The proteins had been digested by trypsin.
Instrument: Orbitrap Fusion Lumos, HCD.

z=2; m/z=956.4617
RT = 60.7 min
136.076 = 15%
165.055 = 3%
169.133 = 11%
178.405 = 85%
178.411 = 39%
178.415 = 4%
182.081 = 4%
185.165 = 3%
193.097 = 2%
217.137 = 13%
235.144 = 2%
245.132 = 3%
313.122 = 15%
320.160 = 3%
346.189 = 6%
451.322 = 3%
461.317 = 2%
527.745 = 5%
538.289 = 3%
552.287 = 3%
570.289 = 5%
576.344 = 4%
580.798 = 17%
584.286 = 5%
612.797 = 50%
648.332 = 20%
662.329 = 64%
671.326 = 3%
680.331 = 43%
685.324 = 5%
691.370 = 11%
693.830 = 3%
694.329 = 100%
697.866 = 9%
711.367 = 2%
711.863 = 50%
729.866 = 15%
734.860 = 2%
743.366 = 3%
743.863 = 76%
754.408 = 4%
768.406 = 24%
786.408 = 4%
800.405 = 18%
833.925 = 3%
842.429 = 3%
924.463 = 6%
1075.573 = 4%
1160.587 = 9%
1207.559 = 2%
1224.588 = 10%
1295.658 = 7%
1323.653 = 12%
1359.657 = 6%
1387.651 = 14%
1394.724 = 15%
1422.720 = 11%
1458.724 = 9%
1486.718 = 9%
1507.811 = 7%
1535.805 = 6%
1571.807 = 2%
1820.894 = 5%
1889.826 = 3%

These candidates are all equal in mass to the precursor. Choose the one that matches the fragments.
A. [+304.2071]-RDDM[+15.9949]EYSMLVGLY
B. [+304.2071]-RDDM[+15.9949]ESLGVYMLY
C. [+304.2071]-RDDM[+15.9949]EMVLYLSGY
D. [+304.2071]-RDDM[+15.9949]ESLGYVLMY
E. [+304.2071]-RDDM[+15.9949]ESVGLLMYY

[+304.2071]-RDDM[+15.9949]ESLGYVLMY (D). Ion types: b and y; matched: 4 for A, 12 for B, 4 for C, 14 for D and 7 for E.

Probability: 0.99
Fragment matches:
136.076 → immonium Y
182.081 → y1
313.122 → y2
320.160 → int. GYV
461.317 → b1
527.745 → b6^2
576.344 → b2
584.286 → b7^2
612.797 → b8^2
685.324 → b9-18^2
691.370 → b3
694.329 → b9^2
734.860 → b10-18^2
743.863 → b10^2
800.405 → b11^2
924.463 → parent-64^2
1160.587 → b8-64
1207.559 → b8-17
1224.588 → b8
1323.653 → b9-64
1359.657 → a9
1387.651 → b9
1422.720 → b10-64
1458.724 → a10
1486.718 → b10
1535.805 → b11-64